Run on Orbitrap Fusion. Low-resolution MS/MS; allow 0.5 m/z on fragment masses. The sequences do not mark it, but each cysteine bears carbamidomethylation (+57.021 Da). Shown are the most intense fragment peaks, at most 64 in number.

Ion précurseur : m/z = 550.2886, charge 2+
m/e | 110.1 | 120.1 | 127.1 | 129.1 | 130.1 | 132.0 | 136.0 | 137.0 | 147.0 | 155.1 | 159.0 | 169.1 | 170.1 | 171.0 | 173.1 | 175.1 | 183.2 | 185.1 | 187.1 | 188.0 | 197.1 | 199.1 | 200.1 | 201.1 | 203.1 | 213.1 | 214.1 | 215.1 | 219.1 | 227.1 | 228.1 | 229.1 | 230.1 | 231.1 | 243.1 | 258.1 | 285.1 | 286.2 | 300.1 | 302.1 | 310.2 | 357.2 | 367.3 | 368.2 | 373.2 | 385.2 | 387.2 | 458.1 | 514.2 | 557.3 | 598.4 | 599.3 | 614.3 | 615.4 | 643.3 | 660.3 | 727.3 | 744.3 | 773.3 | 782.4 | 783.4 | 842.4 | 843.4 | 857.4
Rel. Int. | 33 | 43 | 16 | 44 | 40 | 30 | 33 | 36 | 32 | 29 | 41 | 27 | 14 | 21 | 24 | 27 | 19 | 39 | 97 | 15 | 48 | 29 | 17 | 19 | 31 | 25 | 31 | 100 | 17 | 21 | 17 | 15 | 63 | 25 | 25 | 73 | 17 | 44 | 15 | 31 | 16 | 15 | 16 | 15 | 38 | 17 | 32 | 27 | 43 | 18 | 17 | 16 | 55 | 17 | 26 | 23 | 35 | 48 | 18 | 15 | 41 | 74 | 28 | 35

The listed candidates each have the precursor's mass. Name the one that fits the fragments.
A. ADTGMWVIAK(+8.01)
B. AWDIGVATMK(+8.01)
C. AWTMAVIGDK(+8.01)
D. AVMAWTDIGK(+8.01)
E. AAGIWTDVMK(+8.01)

B fits best.

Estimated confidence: secure, 99%
Ion assignments: y1+ 155.1, y2+ 286.2, y3+ 387.2, y5+ 557.3, y6+ 614.3, y7+ 727.3, y8+ 842.4, b2+ 258.1, b3+ 373.2, a2+ 230.1, y4+ or a4+ 458.1, imm W 159.0, y6+ isotope 615.4, y8+ isotope 843.4